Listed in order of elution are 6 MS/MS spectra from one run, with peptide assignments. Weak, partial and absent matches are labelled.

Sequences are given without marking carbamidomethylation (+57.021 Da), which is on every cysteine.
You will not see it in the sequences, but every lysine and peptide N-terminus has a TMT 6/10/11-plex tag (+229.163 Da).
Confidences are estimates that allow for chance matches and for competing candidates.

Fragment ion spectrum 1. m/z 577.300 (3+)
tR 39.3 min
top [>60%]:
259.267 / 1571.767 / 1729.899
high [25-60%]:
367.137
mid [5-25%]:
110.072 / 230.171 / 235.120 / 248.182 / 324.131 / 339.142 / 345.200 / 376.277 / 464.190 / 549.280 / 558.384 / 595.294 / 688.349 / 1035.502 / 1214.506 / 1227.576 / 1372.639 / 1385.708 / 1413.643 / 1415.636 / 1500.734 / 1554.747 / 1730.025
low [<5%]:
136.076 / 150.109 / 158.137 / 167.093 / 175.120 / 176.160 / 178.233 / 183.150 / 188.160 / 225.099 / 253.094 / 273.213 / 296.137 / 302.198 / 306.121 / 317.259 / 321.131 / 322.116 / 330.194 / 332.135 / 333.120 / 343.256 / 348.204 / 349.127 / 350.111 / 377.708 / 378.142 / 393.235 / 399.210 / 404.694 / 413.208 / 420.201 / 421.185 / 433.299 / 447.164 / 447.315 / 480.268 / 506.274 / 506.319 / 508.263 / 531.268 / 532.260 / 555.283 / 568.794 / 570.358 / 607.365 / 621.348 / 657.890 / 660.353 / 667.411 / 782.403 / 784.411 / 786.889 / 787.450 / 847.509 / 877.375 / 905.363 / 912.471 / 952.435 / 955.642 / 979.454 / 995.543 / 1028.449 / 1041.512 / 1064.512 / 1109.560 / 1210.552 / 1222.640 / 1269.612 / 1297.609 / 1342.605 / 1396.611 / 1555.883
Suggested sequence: DYLYQEPHGK with a sodium ion in place of a proton (+21.982 Da) (unlocalised) (0.40)
Assignments:
m/z 110.072: immonium H
m/z 136.076: immonium Y
m/z 230.171: intact tag
m/z 345.200: b1
m/z 376.277: y1
m/z 433.299: y2
m/z 480.268: a2
m/z 508.263: b2
m/z 555.283: y7^2
m/z 570.358: y3
m/z 621.348: b3
m/z 667.411: y4
m/z 784.411: b4
m/z 912.471: b5
m/z 1109.560: y7
m/z 1222.640: y8
m/z 1269.612: a8
m/z 1297.609: b8
m/z 1385.708: y9
m/z 1729.899: precursor

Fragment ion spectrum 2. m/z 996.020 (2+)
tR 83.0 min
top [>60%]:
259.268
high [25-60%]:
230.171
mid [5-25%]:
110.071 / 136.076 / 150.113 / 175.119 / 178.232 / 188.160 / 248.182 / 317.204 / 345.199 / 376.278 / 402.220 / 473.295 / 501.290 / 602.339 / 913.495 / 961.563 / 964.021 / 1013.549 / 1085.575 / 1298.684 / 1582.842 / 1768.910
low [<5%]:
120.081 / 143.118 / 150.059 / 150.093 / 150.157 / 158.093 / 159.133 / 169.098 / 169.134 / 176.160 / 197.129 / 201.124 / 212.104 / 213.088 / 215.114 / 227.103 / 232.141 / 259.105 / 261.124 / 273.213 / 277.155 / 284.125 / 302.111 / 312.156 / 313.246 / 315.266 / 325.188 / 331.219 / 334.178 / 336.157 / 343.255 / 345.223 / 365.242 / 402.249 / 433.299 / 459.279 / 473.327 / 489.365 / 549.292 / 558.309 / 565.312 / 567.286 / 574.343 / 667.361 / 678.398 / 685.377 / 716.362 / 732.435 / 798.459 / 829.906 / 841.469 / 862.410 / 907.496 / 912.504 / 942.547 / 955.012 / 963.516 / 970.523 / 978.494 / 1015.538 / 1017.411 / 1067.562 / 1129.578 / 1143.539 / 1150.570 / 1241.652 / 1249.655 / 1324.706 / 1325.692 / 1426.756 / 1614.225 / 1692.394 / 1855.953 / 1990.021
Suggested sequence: N(deam)GVTM(ox)LDTAYIYGIGR with an M+1 precursor (0.90)
Explained intensity: 40%
Assignments:
m/z 136.076: immonium Y
m/z 158.093: y1-NH3
m/z 175.119: y1
m/z 215.114: y2-NH3
m/z 230.171: intact tag
m/z 232.141: y2
m/z 317.204: a1
m/z 334.178: internal IYG
m/z 336.157: internal TAY
m/z 345.199: b1
m/z 345.223: y3
m/z 402.220: b2
m/z 402.249: y4
m/z 473.295: a3
m/z 501.290: b3
m/z 565.312: y5
m/z 574.343: a4
m/z 602.339: b4
m/z 678.398: y6
m/z 685.377: b5-CH4SO
m/z 798.459: b6-CH4SO
m/z 841.469: y7
m/z 912.504: y8
m/z 963.516: precursor-CH4SO^2
m/z 964.021: precursor-CH4SO^2 isotope
m/z 1013.549: y9
m/z 1085.575: b9-CH4SO
m/z 1241.652: y11
m/z 1324.706: y12-CH4SO
m/z 1990.021: precursor

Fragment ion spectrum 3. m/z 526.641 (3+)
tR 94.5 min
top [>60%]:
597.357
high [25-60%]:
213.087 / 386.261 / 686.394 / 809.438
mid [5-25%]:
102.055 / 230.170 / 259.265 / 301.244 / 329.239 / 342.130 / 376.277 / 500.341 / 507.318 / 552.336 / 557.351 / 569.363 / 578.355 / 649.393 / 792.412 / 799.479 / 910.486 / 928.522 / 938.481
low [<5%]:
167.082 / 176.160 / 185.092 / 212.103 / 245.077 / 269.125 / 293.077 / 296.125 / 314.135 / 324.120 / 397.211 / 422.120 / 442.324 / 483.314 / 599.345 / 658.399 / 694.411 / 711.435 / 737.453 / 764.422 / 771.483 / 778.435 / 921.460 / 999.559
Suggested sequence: VIDEIEAAMK with an M+1 precursor (0.99)
Explained intensity: 29%
Assignments:
m/z 102.055: immonium E
m/z 230.170: intact tag
m/z 301.244: a1
m/z 329.239: b1
m/z 376.277: y1
m/z 442.324: b2
m/z 507.318: y2
m/z 557.351: b3
m/z 578.355: y3
m/z 649.393: y4
m/z 658.399: a4
m/z 686.394: b4
m/z 771.483: a5
m/z 778.435: y5
m/z 799.479: b5
m/z 928.522: b6
m/z 999.559: b7

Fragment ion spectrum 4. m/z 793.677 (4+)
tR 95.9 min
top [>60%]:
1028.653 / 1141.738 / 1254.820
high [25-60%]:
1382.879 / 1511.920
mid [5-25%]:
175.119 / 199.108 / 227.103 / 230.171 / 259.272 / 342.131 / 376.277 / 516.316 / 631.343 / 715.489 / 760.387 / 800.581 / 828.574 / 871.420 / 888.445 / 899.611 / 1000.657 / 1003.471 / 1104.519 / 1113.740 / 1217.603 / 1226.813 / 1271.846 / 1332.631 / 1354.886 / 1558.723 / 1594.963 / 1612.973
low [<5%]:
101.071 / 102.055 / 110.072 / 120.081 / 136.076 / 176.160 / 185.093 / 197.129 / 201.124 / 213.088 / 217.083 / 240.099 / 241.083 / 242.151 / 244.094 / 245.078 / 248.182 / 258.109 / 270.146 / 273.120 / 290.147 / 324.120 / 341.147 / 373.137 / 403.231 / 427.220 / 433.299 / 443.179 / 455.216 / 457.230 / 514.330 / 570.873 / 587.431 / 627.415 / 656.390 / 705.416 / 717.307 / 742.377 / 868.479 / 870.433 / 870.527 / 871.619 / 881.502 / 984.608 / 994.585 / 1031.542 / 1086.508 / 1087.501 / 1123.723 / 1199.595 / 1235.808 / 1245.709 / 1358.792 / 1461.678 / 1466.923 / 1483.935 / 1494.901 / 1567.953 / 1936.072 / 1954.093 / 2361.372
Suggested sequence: KQIAELLQETPEDITDQEDLLDR with an M+1 precursor (0.99)
Explained intensity: 84%
Assignments:
m/z 101.071: immonium Q
m/z 102.055: immonium E
m/z 175.119: y1
m/z 199.108: internal TP
m/z 217.083: internal TD
m/z 227.103: internal PE
m/z 230.171: intact tag
m/z 240.099: internal QE-H2O
m/z 242.151: internal QI
m/z 244.094: internal DQ
m/z 245.078: internal ED
m/z 258.109: internal QE
m/z 273.120: y2-NH3
m/z 290.147: y2
m/z 324.120: internal PED-H2O
m/z 342.131: internal PED
m/z 373.137: internal DQE
m/z 403.231: y3
m/z 443.179: internal TPED
m/z 455.216: internal PEDI
m/z 457.230: internal DLLD
m/z 516.316: y4
m/z 587.431: b1
m/z 631.343: y5
m/z 715.489: b2
m/z 742.377: y6-H2O
m/z 760.387: y6
m/z 800.581: a3
m/z 828.574: b3
m/z 870.433: y7-H2O
m/z 871.420: y7-NH3
m/z 871.619: a4
m/z 888.445: y7
m/z 899.611: b4
m/z 1000.657: a5
m/z 1003.471: y8
m/z 1028.653: b5
m/z 1086.508: y9-H2O
m/z 1087.501: y9-NH3
m/z 1104.519: y9
m/z 1113.740: a6
m/z 1123.723: b6-H2O
m/z 1141.738: b6
m/z 1199.595: y10-H2O
m/z 1217.603: y10
m/z 1254.820: b7
m/z 1332.631: y11
m/z 1354.886: a8
m/z 1382.879: b8
m/z 1461.678: y12
m/z 1483.935: a9
m/z 1494.901: b9-NH3
m/z 1511.920: b9
m/z 1558.723: y13
m/z 1594.963: b10-H2O
m/z 1612.973: b10
m/z 1936.072: b13-H2O
m/z 1954.093: b13

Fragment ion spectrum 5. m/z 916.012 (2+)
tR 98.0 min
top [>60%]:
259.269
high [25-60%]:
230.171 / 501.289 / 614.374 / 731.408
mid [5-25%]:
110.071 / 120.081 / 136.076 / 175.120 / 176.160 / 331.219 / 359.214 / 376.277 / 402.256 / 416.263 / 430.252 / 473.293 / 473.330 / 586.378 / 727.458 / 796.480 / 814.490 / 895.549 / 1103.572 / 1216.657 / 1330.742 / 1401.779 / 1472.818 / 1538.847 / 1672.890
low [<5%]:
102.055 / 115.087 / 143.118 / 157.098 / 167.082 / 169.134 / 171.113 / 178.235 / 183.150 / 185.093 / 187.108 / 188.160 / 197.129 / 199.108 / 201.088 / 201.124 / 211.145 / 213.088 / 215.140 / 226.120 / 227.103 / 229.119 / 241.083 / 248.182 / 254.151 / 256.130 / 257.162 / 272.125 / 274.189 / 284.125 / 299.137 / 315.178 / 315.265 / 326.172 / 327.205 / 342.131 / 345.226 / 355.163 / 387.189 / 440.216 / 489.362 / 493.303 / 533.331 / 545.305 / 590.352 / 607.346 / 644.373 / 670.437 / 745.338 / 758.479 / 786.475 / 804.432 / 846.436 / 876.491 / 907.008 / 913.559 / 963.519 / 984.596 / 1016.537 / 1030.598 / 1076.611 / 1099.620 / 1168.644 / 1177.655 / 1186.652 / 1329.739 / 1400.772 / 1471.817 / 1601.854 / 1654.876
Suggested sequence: EAAIISVADSVEAAVR with an M+1 precursor (0.99)
Explained intensity: 59%
Assignments:
m/z 102.055: immonium E
m/z 143.118: internal VA-CO
m/z 171.113: internal VA
m/z 175.120: y1
m/z 187.108: internal SV
m/z 201.088: internal EA
m/z 201.124: internal IS
m/z 229.119: internal VE
m/z 230.171: intact tag
m/z 257.162: y2-NH3
m/z 272.125: internal EAA
m/z 274.189: y2
m/z 331.219: a1
m/z 345.226: y3
m/z 359.214: b1
m/z 387.189: internal SVEA
m/z 402.256: a2
m/z 416.263: y4
m/z 430.252: b2
m/z 473.293: a3
m/z 501.289: b3
m/z 545.305: y5
m/z 586.378: a4
m/z 614.374: b4
m/z 644.373: y6
m/z 727.458: b5
m/z 731.408: y7
m/z 796.480: b6-H2O
m/z 814.490: b6
m/z 846.436: y8
m/z 895.549: b7-H2O
m/z 907.008: precursor-NH3^2
m/z 913.559: b7
m/z 984.596: b8
m/z 1016.537: y10
m/z 1099.620: b9
m/z 1103.572: y11
m/z 1168.644: b10-H2O
m/z 1186.652: b10
m/z 1216.657: y12
m/z 1329.739: y13
m/z 1330.742: y13 isotope
m/z 1400.772: y14
m/z 1401.779: y14 isotope
m/z 1471.817: y15
m/z 1472.818: y15 isotope

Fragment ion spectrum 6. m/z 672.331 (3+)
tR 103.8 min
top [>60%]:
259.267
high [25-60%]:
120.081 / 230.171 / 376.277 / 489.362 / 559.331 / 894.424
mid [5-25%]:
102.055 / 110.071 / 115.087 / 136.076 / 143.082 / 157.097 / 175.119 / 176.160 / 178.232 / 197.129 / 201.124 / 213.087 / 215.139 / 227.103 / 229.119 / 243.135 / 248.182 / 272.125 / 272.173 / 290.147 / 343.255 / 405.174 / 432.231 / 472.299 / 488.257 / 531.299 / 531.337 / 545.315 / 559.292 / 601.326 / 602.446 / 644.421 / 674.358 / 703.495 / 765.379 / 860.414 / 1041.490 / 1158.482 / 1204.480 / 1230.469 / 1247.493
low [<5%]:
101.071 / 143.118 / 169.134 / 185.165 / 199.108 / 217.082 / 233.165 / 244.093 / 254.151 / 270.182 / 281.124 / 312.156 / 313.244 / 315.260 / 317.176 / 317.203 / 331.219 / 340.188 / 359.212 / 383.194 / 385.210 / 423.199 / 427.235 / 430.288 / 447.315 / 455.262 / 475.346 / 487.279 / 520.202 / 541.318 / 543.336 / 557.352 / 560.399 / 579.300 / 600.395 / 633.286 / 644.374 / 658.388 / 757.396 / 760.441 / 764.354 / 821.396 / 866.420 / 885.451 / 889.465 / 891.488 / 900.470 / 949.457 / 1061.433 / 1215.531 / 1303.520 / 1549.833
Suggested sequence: YEGWEFLGAVLDDDR with an M+1 precursor (0.98)
Explained intensity: 21%
Assignments:
m/z 102.055: immonium E
m/z 120.081: immonium F
m/z 136.076: immonium Y
m/z 175.119: y1
m/z 230.171: intact tag
m/z 290.147: y2
m/z 405.174: y3
m/z 520.202: y4
m/z 579.300: b3
m/z 633.286: y5
m/z 765.379: b4
m/z 860.414: y8
m/z 894.424: b5
m/z 1041.490: b6

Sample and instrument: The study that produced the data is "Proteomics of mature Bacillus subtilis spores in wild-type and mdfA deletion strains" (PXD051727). Source organism: Bacillus subtilis PY79. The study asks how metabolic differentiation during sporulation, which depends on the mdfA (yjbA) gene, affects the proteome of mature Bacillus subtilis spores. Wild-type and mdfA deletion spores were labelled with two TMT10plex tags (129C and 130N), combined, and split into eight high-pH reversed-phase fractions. Sample details: strain: PY79; material: mature spores; extract: high pH reversed-phase peptide fraction; fraction: 3. The protein sample was treated with trypsin for digestion. Data acquired on Orbitrap Fusion.